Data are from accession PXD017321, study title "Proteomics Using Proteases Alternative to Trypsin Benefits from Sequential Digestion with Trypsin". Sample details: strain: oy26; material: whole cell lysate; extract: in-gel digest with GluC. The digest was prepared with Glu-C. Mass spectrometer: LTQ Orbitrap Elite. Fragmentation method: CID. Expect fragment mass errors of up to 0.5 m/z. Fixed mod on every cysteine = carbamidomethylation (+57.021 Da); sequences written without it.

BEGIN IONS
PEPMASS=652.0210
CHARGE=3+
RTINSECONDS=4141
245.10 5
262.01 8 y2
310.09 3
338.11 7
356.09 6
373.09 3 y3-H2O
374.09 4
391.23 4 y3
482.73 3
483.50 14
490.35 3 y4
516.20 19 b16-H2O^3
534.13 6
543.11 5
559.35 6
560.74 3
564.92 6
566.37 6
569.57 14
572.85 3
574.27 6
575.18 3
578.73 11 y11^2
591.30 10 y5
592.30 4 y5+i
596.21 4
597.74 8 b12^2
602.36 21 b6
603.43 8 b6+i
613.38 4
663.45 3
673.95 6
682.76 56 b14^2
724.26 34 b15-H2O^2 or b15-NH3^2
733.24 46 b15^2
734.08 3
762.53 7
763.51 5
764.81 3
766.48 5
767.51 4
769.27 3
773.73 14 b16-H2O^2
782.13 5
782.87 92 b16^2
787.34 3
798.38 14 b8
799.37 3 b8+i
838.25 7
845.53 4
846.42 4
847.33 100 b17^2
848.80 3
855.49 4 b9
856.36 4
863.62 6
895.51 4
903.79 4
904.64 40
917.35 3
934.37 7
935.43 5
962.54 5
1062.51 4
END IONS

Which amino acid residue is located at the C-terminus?
Glutamate, E.

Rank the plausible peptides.
TGTKDVPVGKPLAVTVENE
Confidence: 99%
Other candidates: none in contention